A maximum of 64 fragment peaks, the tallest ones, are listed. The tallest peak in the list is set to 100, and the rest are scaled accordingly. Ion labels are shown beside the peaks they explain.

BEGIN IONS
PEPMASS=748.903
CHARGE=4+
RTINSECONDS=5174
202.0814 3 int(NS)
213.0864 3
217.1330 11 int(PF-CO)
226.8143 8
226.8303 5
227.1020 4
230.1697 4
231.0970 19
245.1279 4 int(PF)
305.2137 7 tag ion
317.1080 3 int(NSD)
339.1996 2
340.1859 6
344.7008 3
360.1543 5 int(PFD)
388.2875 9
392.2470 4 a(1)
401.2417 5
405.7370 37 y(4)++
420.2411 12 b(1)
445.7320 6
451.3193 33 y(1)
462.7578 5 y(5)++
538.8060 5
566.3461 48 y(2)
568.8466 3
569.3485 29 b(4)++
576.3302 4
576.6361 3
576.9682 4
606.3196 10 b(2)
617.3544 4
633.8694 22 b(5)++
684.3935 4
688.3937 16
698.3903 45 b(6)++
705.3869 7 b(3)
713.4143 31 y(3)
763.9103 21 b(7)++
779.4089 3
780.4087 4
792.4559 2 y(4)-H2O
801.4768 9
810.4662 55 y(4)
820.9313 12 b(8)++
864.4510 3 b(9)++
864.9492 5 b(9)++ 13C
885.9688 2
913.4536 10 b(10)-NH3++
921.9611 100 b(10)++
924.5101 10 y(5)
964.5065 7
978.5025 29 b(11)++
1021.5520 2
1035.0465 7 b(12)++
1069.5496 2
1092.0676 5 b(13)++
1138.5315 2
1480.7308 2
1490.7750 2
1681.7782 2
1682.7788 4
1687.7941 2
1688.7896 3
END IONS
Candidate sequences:
#1 (tmtpro)-DWVK(tmtpro)EEMNSDLLNPFDK(tmtpro)	0.99
Mods: a TMTpro tag on the N-terminus, a TMTpro tag on K4 and a TMTpro tag on K17; Monoisotopic mass: 2991.5833 Da; Share of listed intensity explained: 78%; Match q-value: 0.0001; Protein: HD-GYP hydrolase domain containing protein (Bd2325, Q6MKR0); Order taken from the database: none

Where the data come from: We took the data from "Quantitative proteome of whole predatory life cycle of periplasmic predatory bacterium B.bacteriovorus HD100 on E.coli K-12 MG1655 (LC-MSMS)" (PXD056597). Organism of origin: Bdellovibrio bacteriovorus HD100. Recorded for this sample: strain: HD100 and K-12 MG1655; material: cell pellet; genotype: wild type; medium: Ca/HEPES buffer. Protease for the digest: trypsin. MS instrument: Orbitrap Fusion Lumos.